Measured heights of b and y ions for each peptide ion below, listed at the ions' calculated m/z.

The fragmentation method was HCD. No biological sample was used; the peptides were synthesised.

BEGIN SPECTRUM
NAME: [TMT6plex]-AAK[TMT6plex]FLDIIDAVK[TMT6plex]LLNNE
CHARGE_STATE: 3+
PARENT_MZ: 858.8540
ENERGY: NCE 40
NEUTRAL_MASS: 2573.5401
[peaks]
262.103(2) y2;301.207(6) b1;365.255(6) b3(2+);
372.244(4) b2;438.789(9) b4(2+);495.331(8) b5(2+);
552.845(100) b6(2+);609.387(15) b7(2+);665.929(6) b8(2+);
723.442(32) b9(2+);729.502(3) b3;758.961(13) b10(2+);
808.495(4) b11(2+);876.571(2) b4;959.572(5) y6;
987.124(2) b12(2+);989.655(2) b5;1058.641(2) y7;
1104.682(10) b6;1129.678(4) y8;1217.766(2) b7;
1244.705(4) y9;1330.850(1) b8;1357.789(2) y10;
1445.877(3) b9;1516.914(2) b10
END SPECTRUM

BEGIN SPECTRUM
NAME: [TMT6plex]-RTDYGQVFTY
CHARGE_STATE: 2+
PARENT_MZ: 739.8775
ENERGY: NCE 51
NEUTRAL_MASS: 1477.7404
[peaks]
182.081(58) y1;283.129(18) y2;386.271(29) b1;
411.719(19) b5(2+);475.748(11) b6(2+);487.319(11) b2;
602.346(100) b3;765.409(21) b4;822.431(79) b5;
950.489(26) b6
END SPECTRUM

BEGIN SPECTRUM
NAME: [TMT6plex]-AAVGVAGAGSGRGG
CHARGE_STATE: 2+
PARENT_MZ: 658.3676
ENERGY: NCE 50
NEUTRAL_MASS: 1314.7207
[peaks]
133.061(4) y2;289.162(7) y3;301.207(100) b1;
346.183(8) y4;372.244(78) b2;433.215(4) y5;
471.313(26) b3;490.237(4) y6;528.334(66) b4;
561.274(4) y7;618.295(6) y8;627.403(30) b5;
689.333(6) y9;698.440(8) b6;755.461(11) b7;
788.401(2) y10;826.498(1) b8;845.422(7) y11;
944.491(3) y12;1015.528(3) y13
END SPECTRUM

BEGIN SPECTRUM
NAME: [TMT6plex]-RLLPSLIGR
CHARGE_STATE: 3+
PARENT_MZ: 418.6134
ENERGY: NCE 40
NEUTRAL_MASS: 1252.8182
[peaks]
173.116(1) y3(2+);175.119(54) y1;193.639(100) b1(2+);
232.140(30) y2;250.181(25) b2(2+);306.723(19) b3(2+);
321.700(21) y6(2+);345.224(46) y3;355.250(11) b4(2+);
386.271(16) b1;398.766(56) b5(2+);455.308(29) b6(2+);
458.309(32) y4;499.355(5) b2;511.850(5) b7(2+);
540.361(6) b8(2+);545.341(56) y5;642.393(58) y6;
755.477(6) y7;796.524(8) b5;868.561(5) y8;
909.608(5) b6
END SPECTRUM

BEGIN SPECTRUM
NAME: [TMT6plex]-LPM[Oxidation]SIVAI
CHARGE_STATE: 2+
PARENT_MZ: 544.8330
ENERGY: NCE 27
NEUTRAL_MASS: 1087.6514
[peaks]
132.102(19) y1;203.139(57) y2;302.207(11) y3;
343.254(8) b1;587.342(17) b3;674.374(55) b4;
787.459(100) b5;886.527(61) b6;957.564(19) b7
END SPECTRUM

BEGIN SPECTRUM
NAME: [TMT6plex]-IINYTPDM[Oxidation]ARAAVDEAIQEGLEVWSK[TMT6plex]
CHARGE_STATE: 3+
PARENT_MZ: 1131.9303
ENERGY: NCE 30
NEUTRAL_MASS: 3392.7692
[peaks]
343.254(47) b1;376.276(26) y1;456.338(16) b2;
463.308(26) y2;570.381(11) b3;649.387(37) y3;
710.876(11) b10(2+);733.445(11) b4;748.456(26) y4;
831.448(11) b13(2+);834.492(26) b5;877.498(21) y5;
888.961(100) b14(2+);953.483(16) b15(2+);989.001(11) b16(2+);
1045.543(26) b17(2+);1046.572(32) b7;1047.604(37) y7;
1174.609(47) y19(2+);1176.646(16) y8;1259.146(11) b21(2+);
1280.649(16) y21(2+);1304.705(16) y9;1323.668(26) b22(2+);
1331.173(5) y22(2+);1373.202(21) b23(2+);1412.705(11) y23(2+);
1469.726(16) y24(2+);1488.826(16) y11;1526.268(21) y25(2+);
1617.869(26) y12
END SPECTRUM

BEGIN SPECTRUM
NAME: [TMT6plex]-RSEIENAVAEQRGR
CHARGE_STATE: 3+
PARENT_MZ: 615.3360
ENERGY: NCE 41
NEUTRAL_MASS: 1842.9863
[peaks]
175.119(67) y1;232.140(23) y2;258.654(64) y4(2+);
301.677(41) b3(2+);358.694(15) y6(2+);408.228(12) y7(2+);
422.740(36) b5(2+);443.746(13) y8(2+);479.761(100) b6(2+);
500.768(18) y9(2+);515.280(60) b7(2+);516.300(17) y4;
564.814(27) b8(2+);600.333(12) b9(2+);716.380(27) y6;
729.868(16) y13(2+);815.448(11) y7;835.445(16) b13(2+);
958.516(17) b6;1029.553(14) b7
END SPECTRUM

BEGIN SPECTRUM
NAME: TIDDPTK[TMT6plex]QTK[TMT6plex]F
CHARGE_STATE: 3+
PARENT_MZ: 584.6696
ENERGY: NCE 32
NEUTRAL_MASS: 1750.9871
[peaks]
166.086(2) y1;215.139(12) b2;330.166(4) b3;
445.193(3) b4;500.779(2) b7(2+);523.344(7) y2;
555.358(6) y5(2+);605.882(6) y6(2+);624.392(10) y3;
654.408(88) y7(2+);711.922(23) y8(2+);752.450(13) y4;
769.435(100) y9(2+);825.977(1) y10(2+)
END SPECTRUM

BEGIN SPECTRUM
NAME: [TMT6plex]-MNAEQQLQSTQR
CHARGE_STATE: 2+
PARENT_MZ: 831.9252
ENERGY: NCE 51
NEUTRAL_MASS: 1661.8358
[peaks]
175.119(75) y1;303.178(15) y2;361.211(73) b1;
404.225(6) y3;475.254(100) b2;491.257(8) y4;
546.291(68) b3;619.316(3) y5;675.333(68) b4;
732.400(3) y6;803.392(24) b5;860.458(1) y7;
931.451(7) b6;988.517(2) y8
END SPECTRUM

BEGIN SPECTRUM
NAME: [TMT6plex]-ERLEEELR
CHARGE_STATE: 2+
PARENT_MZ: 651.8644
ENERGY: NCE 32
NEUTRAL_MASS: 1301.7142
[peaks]
175.119(41) y1;288.203(100) y2;359.213(6) b1;
379.224(2) b4(2+);417.246(16) y3;443.745(2) b5(2+);
472.762(10) y7(2+);508.267(8) b6(2+);515.314(6) b2;
546.288(11) y4;564.809(8) b7(2+);628.398(2) b3;
675.331(2) y5;757.441(10) b4;788.415(8) y6;
886.483(16) b5;944.516(3) y7;1015.526(60) b6;
1128.610(17) b7
END SPECTRUM

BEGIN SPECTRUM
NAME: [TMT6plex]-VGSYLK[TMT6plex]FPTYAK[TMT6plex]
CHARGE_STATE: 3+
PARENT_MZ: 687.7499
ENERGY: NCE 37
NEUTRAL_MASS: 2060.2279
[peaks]
329.239(45) b1;376.276(35) y1;386.260(10) b2;
447.313(30) y2;473.292(15) b3;553.852(85) b6(2+);
610.376(25) y3;627.387(80) b7(2+);636.355(20) b4;
656.905(15) y7(2+);711.424(15) y4;713.447(10) y8(2+);
726.437(15) b9(2+);749.440(15) b5;794.979(5) y9(2+);
807.968(10) b10(2+);808.477(100) y5;843.487(5) b11(2+);
867.006(30) y11(2+);955.545(25) y6;1106.697(5) b6
END SPECTRUM

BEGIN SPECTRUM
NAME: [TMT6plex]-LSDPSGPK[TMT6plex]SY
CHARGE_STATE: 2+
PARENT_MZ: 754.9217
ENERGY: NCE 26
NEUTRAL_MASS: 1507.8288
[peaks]
343.254(9) b1;430.286(4) b2;482.769(1) y7(2+);
545.313(100) b3;620.869(10) b8(2+);664.385(10) b9(2+);
723.424(5) y4;729.398(3) b5;780.445(6) y5;
786.419(3) b6;867.477(2) y6;964.530(89) y7;
1079.557(3) y8;1166.589(9) y9
END SPECTRUM